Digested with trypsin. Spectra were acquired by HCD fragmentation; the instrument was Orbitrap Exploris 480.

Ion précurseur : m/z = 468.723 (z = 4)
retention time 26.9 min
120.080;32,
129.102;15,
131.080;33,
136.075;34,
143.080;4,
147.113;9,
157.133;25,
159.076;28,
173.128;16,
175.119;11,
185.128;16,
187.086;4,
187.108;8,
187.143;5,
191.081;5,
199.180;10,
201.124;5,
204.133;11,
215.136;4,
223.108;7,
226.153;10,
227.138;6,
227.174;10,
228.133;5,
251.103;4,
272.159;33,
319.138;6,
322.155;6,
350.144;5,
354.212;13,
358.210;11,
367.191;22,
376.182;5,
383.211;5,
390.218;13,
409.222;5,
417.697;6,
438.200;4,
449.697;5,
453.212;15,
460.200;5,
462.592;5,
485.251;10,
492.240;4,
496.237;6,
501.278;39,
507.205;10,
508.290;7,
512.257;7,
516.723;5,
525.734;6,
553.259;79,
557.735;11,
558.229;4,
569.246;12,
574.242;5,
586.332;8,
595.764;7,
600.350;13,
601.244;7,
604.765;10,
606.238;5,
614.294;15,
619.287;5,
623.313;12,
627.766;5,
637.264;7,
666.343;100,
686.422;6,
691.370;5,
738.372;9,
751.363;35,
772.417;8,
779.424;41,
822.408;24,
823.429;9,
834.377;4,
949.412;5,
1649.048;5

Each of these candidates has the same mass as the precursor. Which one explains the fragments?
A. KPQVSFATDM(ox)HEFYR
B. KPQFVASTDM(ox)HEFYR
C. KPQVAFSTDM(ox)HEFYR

B. Count the b and y ions that match: 10 for A, 13 for B and 11 for C.

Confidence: firm, 99%
Identified fragments: 501.278 = b4 | 751.363 = y5 | 136.075 = immonium Y | 120.080 = immonium F | 614.294 = y4 | 354.212 = b3 | 600.350 = b5 | 175.119 = y1 | 557.735 = y8++ | 507.205 = y7++ | 226.153 = b2 | 485.251 = y3 | 601.244 = y9++ | 417.697 = y6-CH4SO++ | 525.734 = y8-CH4SO++ | 627.766 = y10-H2O++ | 376.182 = y5++ | 449.697 = y6++ | 949.412 = y7-CH4SO